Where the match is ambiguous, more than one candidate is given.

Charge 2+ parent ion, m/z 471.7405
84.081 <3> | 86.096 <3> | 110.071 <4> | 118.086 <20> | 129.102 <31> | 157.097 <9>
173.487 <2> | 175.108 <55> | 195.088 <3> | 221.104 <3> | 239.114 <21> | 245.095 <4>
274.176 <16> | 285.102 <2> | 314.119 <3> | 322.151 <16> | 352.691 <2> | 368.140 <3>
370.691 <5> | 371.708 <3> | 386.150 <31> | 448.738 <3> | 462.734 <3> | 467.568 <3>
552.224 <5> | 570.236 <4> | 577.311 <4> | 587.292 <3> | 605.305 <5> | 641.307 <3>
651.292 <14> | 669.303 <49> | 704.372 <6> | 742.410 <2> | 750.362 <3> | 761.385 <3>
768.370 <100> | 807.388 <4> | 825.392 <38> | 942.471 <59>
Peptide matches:
- THM[+15.9949]PSVVGV, 0.99
Molecular formula: C40H67N11O13S | Calculated mass: 941.4641 Da | Error: +2.5 ppm | Matched intensity: 87% | Protein: 26S proteasome non-ATPase regulatory subunit 1 (PSMD1, Q99460) | Position in protein: 755-763 | Neutral mass: 941.466 Da
Peak annotations:
ion	m/z
immonium H	110.071
y1	118.086
y2-H2O	157.097
y2	175.108
b2-H2O	221.104
b2	239.114
internal M[+15.9949]P	245.095
y3	274.176
internal HM[+15.9949]	285.102
b3-CH4SO	322.151
b3-H2O	368.140
b3	386.150
precursor-H2O++	462.734
b5-H2O	552.224
b5	570.236
b6-CH4SO	605.305
a6	641.307
b6-H2O	651.292
b6	669.303
y7	704.372
b7-H2O	750.362
b7	768.370
b8-H2O	807.388
b8	825.392
precursor	942.471

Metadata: Sample from Homo sapiens. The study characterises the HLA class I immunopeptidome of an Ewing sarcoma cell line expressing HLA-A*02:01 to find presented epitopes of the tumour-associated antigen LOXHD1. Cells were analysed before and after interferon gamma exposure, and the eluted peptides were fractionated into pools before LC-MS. Experimental condition: run type: fraction series; strain: SK-N-MC expressing HLA-A*02:01; material: cells; health: Ewing sarcoma; treatment: untreated; extract: HLA class I peptides (bb7.2 immunoprecipitation); fraction: 8. These are peptides measured without any protease digest. Instrument | Orbitrap Fusion.